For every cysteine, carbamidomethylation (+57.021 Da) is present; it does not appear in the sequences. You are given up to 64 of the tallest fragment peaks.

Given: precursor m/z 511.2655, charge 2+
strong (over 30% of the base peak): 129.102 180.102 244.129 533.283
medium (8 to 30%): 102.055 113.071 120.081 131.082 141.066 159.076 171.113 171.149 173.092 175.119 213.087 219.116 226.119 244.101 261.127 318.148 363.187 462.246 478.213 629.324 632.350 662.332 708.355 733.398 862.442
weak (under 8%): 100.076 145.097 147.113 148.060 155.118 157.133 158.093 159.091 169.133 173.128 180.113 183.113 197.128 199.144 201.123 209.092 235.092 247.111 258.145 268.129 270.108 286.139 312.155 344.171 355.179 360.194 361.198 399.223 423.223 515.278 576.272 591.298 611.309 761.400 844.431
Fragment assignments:
m/z 148.060: y1
m/z 235.092: y2
m/z 363.187: y3
m/z 478.213: y4
m/z 591.298: y5
m/z 662.332: y6
m/z 761.400: y7
m/z 261.127: b2
m/z 360.194: b3
m/z 197.128: b2-CH4SO
m/z 102.055: immonium E
Shortlist:
1) IM[Oxidation]VAIDKSE (prob. 90%)
PTMs: oxidation on M2
Formula: C43H76N10O16S
Precursor mass error: +0.3 ppm
Intensity explained: 15%
Cleavages seen: 7 of 8
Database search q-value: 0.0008
Observed mass: 1020.516 Da
Peptide ends: one end was not made by the enzyme
Order not fixed by the main ion series: I1-M2
Probable co-eluting peptide: GTETVATWR, 2+, precursor 510.76. Ions: b2 159.076, y1 175.119, y2 361.198, y3 462.246, y4 533.283, y5 632.350, y6 733.398, y7 862.442

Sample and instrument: Organism: Synechococcus elongatus PCC 7942 = FACHB-805. Sample conditions: strain: PCC 7942; material: isolated thylakoid membranes; genotype: wild type; medium: BG11; treatment: growth light (40 µmol photons m-2 s-1); time: 14 days. Proteins were proteolysed with trypsin. MS used: Q Exactive.